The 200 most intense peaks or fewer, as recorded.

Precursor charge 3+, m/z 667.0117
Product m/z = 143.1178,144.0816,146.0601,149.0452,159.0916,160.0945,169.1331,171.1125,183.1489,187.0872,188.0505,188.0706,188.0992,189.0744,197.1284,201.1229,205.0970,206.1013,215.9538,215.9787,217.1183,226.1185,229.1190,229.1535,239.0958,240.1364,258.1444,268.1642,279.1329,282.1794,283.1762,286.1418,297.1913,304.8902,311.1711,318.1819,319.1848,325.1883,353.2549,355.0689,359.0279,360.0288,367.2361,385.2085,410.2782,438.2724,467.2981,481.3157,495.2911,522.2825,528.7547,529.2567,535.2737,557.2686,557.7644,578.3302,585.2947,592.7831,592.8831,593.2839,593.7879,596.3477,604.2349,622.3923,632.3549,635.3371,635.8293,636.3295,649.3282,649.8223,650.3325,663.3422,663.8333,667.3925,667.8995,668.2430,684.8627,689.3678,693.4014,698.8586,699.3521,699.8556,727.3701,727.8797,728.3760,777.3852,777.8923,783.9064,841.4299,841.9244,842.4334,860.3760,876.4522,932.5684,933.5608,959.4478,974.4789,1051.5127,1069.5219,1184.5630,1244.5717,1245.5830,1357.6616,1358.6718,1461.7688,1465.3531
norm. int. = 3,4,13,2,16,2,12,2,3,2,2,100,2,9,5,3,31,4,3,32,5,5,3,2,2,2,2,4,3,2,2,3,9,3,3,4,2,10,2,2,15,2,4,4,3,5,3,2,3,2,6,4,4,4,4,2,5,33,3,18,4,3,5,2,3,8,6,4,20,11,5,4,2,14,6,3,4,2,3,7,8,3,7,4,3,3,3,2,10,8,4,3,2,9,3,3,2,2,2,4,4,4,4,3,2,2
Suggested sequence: AGPVIGHGWGHDLVGLDLW
Assignment confidence: 99%
Modified residues: none; Theoretical neutral mass: 1998.0112 Da; Mass error: +1.0 ppm; Matched intensity: 37%; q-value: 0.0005; Protein's organism: Hermetia illucens
Matched peaks: 159.0916 imm(W), 160.0945 imm(W) isotope, 187.0872 y1-18, 205.0970 y1, 206.1013 y1 isotope, 226.1185 b3, 286.1418 int. GLD, 297.1913 a4, 318.1819 y2, 319.1848 y2 isotope, 325.1883 b4, 367.2361 int. GPVI, 385.2085 int. DLVG, 410.2782 a5, 438.2724 b5, 467.2981 a6, 495.2911 b6, 535.2737 b11^2+, 585.2947 y5-18, 592.7831 b12^2+, 593.2839 b12^2+ isotope, 593.7879 b12^2+ 2nd isotope, 632.3549 b7, 649.3282 b13^2+, 689.3678 b8, 698.8586 b14^2+, 727.3701 b15^2+, 783.9064 b16^2+, 841.4299 b17^2+, 841.9244 b17^2+ isotope, 842.4334 b17^2+ 2nd isotope, 1051.5127 b11-18, 1069.5219 b11, 1184.5630 b12

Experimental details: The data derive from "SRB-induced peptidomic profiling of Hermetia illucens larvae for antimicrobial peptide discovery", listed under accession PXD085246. Source species: Hermetia illucens. The spectra come from peptides that were not subjected to protease digestion. The instrument was Q Exactive HF-X, and the fragmentation method was HCD.